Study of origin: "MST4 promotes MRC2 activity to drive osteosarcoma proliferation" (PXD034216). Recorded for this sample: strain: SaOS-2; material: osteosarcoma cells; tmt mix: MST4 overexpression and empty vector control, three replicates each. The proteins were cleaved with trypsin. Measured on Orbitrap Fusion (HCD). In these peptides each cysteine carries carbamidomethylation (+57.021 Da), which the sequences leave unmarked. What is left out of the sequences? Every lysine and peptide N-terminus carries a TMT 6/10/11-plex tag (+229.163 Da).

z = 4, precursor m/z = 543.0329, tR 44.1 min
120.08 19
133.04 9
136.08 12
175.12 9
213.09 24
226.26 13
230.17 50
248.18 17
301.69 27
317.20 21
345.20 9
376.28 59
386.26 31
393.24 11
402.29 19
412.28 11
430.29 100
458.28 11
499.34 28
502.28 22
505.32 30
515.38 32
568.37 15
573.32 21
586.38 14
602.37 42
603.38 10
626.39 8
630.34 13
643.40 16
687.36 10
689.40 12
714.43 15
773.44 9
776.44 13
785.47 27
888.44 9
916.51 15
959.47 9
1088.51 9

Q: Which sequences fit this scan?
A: GVLSQAMVM(+15.99)CASSPEK
Confidence: fairly confident, 95%
Other candidates: n/a

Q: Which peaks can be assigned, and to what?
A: 133.04 is imm(C(cam)), 230.17 is intact tag, 301.69 is y3^2, 376.28 is y1, 386.26 is b2, 499.34 is b3, 505.32 is y2, 568.37 is b4-H2O, 602.37 is y3, 689.40 is y4, 714.43 is b5, 776.44 is y5, 785.47 is b6, 916.51 is b7

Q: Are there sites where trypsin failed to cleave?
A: Zero missed sites.

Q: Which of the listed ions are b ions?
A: b2, b3, b5, b6 and b7.